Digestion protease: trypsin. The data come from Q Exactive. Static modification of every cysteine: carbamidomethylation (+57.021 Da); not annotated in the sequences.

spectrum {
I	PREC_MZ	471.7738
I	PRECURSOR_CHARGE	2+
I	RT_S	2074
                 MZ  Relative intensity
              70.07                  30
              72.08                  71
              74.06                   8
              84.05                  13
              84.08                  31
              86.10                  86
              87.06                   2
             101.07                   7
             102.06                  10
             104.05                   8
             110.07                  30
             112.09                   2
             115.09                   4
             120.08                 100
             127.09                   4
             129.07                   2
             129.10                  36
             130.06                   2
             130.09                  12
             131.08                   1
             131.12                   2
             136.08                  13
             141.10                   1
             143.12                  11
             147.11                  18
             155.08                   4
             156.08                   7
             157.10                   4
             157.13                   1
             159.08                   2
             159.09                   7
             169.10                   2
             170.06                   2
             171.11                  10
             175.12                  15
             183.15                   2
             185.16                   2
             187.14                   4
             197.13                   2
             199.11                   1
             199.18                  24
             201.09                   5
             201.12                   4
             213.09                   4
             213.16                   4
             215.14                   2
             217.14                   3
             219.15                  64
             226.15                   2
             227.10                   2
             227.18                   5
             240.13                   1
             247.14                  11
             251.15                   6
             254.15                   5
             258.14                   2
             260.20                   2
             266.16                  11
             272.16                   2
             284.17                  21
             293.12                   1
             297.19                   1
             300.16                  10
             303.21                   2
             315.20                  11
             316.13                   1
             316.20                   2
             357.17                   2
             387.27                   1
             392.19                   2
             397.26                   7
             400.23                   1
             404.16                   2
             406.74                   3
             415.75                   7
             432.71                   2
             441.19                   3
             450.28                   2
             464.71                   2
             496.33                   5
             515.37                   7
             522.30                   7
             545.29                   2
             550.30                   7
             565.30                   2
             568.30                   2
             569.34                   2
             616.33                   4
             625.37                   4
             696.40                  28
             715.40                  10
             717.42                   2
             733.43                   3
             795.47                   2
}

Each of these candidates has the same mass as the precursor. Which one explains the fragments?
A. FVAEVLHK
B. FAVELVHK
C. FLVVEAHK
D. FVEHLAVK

A.

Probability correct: 0.99
Fragment ions:
120.08 Imm-F
86.10 Imm-L/I
72.08 Imm-V
219.15 a2
129.10 y1-H2O
84.08 Imm-K-NH3
110.07 Imm-H
696.40 y6
284.17 y2
147.11 y1
84.05 Imm-E-H2O
130.09 y1-NH3
143.12 internal VA-CO
247.14 b2
266.16 y2-H2O
102.06 Imm-E
171.11 internal VA
300.16 internal VAE
397.26 y3
251.15 internal LH
201.09 internal AE
496.33 y4
213.16 internal VL
625.37 y5
185.16 internal VL-CO
795.47 y7